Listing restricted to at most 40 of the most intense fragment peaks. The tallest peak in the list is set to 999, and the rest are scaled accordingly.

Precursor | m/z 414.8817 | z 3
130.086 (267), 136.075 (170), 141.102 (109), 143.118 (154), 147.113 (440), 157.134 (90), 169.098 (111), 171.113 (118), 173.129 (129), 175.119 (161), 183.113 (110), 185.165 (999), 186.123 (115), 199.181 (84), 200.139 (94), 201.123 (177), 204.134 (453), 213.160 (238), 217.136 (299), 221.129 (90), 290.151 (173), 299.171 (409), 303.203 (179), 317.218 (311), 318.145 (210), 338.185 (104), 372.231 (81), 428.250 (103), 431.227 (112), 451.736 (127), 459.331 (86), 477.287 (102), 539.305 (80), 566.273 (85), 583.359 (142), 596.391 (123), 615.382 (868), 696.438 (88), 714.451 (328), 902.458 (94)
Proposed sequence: C[+39.9949]GAEVFHALKK 35%
Fragment ions:
m/z 147.113: y1
m/z 459.331: y4
m/z 596.391: y5
m/z 372.231: y6²⁺
m/z 130.086: y1-NH3
m/z 477.287: y8-H2O²⁺

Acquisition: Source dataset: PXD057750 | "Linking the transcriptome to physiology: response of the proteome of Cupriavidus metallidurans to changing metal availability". This sample is of Cupriavidus metallidurans CH34 origin. Protein digestion was performed with trypsin. Fragmentation by HCD; spectra measured on Orbitrap Exploris 480.